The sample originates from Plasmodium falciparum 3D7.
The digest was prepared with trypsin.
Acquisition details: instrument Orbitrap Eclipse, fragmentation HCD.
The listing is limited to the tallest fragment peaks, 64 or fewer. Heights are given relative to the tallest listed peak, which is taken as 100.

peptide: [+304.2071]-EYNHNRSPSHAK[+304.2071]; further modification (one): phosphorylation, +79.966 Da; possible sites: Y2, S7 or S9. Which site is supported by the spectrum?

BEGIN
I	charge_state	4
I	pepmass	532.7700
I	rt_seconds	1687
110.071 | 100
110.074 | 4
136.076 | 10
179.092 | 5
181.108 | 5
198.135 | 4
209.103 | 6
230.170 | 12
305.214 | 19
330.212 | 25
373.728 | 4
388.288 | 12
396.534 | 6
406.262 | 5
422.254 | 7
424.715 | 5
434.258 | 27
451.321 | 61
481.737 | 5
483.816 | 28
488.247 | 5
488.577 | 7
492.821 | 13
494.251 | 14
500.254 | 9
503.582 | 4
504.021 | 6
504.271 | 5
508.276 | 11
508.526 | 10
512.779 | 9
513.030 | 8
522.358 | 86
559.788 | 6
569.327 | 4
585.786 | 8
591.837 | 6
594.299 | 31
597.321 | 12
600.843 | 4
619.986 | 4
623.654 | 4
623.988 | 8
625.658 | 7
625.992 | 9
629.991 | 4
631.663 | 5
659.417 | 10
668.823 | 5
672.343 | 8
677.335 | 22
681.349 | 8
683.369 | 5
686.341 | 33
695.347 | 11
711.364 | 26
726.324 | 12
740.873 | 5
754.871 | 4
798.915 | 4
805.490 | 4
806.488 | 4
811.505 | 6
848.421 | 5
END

Compatible with y4 2+ at 373.728 and y5 2+ at 422.254: S7. Not compatible: S9. The signal assigned to b6 2+ at 559.788, b2 at 597.321 and b3 at 711.364 is compatible with S7 and not with Y2. The peptide is [+304.2071]-EYNHNRS[+79.9663]PSHAK[+304.2071], with the modification on S7.

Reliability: almost certain, 99%
Identified fragments: [(110.071, "immonium H"), (136.076, "immonium Y"), (181.108, "int. HA-CO"), (209.103, "int. HA"), (305.214, "whole tag"), (330.212, "y3 2+"), (373.728, "y4 2+"), (406.262, "a1"), (422.254, "y5 2+"), (424.715, "b4 2+"), (434.258, "b1"), (451.321, "y1"), (481.737, "b5 2+"), (508.276, "p-H3PO4 4+"), (508.526, "p-H3PO4 4+ M+1"), (522.358, "y2"), (559.788, "b6 2+"), (569.327, "a2"), (591.837, "y8-H3PO4 2+"), (594.299, "b7-H3PO4 2+"), (597.321, "b2"), (659.417, "y3"), (683.369, "a3"), (686.341, "b9-H3PO4 2+"), (711.364, "b3"), (726.324, "b9-H2O 2+"), (754.871, "b10-H3PO4 2+"), (798.915, "y11-H3PO4 2+"), (848.421, "b4")]